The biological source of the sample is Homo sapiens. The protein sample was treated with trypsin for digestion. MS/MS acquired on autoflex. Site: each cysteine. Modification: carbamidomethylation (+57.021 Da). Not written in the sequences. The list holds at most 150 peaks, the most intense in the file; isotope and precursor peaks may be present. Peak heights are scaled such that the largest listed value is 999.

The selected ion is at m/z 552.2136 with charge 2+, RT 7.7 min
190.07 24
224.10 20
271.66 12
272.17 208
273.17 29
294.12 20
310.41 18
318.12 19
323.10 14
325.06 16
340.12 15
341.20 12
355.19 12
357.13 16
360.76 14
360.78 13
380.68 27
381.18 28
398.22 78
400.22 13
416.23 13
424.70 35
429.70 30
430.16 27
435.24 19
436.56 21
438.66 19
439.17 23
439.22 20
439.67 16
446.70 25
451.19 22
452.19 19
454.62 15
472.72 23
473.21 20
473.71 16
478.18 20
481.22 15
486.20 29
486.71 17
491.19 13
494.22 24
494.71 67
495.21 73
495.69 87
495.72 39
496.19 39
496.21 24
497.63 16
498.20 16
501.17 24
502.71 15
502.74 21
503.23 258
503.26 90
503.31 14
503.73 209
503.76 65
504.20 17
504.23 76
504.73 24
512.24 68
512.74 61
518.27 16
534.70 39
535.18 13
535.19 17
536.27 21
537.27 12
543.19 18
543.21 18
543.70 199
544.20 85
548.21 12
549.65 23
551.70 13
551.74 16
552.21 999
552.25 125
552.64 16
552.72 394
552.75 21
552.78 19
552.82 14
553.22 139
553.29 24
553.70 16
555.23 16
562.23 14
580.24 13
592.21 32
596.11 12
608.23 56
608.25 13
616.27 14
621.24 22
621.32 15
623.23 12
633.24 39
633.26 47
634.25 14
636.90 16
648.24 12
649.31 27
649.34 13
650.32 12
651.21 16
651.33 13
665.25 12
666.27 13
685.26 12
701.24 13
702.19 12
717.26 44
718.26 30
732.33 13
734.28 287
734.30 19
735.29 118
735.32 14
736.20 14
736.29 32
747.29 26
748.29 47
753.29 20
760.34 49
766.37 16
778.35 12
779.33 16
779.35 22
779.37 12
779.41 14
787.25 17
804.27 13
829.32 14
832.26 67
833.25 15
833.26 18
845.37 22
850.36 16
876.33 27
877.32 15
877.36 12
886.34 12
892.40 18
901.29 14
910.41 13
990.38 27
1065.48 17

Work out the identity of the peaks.
272.17 -> y2 +PR; 439.17 -> y3 +S[Phospho]; 633.26 -> y5 +HG; 747.29 -> y6 +N; 876.33 -> y7 +E; 438.66 -> y7²⁺; 990.38 -> y8 +N; 495.69 -> y8²⁺; 608.23 -> b5; 665.25 -> b6 +G; 832.26 -> b7 +S[Phospho]; 341.20 -> y3-H3PO4; 398.22 -> y4-H3PO4; 478.18 -> y4-H2O; 649.31 -> y6-H3PO4; 778.35 -> y7-H3PO4; 430.16 -> y7-NH3²⁺; 892.40 -> y8-H3PO4; 446.70 -> y8-H3PO4²⁺; 648.24 -> b6-NH3; 734.28 -> b7-H3PO4; 580.24 -> a5; 804.27 -> a7; 503.23 -> parent-H3PO4²⁺; 543.21 -> parent-H2O²⁺; 543.70 -> parent-NH3²⁺; 552.21 -> parent²⁺; 273.17 -> y2 isotope; 496.19 -> y8²⁺ isotope; 503.73 -> parent-H3PO4²⁺ isotope; 504.23 -> parent-H3PO4²⁺ 2nd isotope; 504.73 -> parent-H3PO4²⁺ 3rd isotope; 544.20 -> parent-NH3²⁺ isotope; 552.72 -> parent²⁺ isotope; 650.32 -> y6-H3PO4 isotope; 735.29 -> b7-H3PO4 isotope; 736.29 -> b7-H3PO4 2nd isotope; 833.26 -> b7 isotope; 877.32 -> y7 isotope

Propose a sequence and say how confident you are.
{"[Acetyl]-ANENHGS[Phospho]PR": "almost certain, 99%"}

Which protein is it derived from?
mRNA (2'-O-methyladenosine-N(6)-)-methyltransferase (PCIF1, Q9H4Z3), residues 2 to 10.

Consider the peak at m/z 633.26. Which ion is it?
Assignment for m/z 633.26: y5, i.e. the last 5 residues (HGSPR), charge 1+.

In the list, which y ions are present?
y2, y3, y5, y6, y7 and y8.